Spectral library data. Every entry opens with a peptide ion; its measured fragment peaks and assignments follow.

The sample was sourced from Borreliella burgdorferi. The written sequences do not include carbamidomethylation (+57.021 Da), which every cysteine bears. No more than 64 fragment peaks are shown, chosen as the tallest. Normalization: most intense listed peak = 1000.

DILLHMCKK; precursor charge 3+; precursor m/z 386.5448
84.081 / 150 = imm K-NH3, 86.097 / 431 = imm L/I, 88.040 / 45 = a1, 110.072 / 213 = imm H, 120.081 / 59,
129.103 / 280 = y1-H2O, 130.087 / 100 = y1-NH3, 136.076 / 18, 141.103 / 109, 143.118 / 29,
147.113 / 133 = y1, 147.779 / 25, 156.102 / 115, 166.061 / 31, 173.129 / 23,
183.113 / 58, 184.097 / 29, 193.109 / 32, 199.181 / 190 = int. IL-CO, 201.124 / 1000 = a2,
223.156 / 28 = int. LH-CO, 225.043 / 18, 227.176 / 38 = int. IL, 229.119 / 60 = b2, 234.124 / 28,
240.135 / 28, 251.151 / 90 = int. LH, 255.109 / 30, 269.107 / 83 = int. HM, 271.188 / 21,
272.107 / 22, 272.136 / 30, 275.208 / 57 = y2, 289.133 / 81 = int. CK, 292.079 / 70 = int. MC,
315.179 / 20, 320.119 / 49, 343.169 / 77, 346.224 / 20, 352.174 / 490 = y5++,
364.235 / 120 = int. LLH, 369.178 / 26, 370.177 / 26, 382.192 / 34 = int. LHM, 391.197 / 17,
408.716 / 180 = y6++, 411.127 / 22, 417.228 / 19 = y3-H2O, 420.174 / 32 = int. MCK, 429.138 / 41 = int. HMC,
435.240 / 136 = y3, 441.178 / 18, 465.258 / 125 = y7++, 495.276 / 19 = int. LLHM, 542.223 / 18 = int. LHMC,
557.233 / 71 = int. HMCK, 566.280 / 275 = y4, 575.244 / 54, 655.308 / 18, 670.317 / 21,
685.328 / 25, 703.339 / 287 = y5, 801.414 / 22, 816.423 / 58 = y6
Match probability: 99%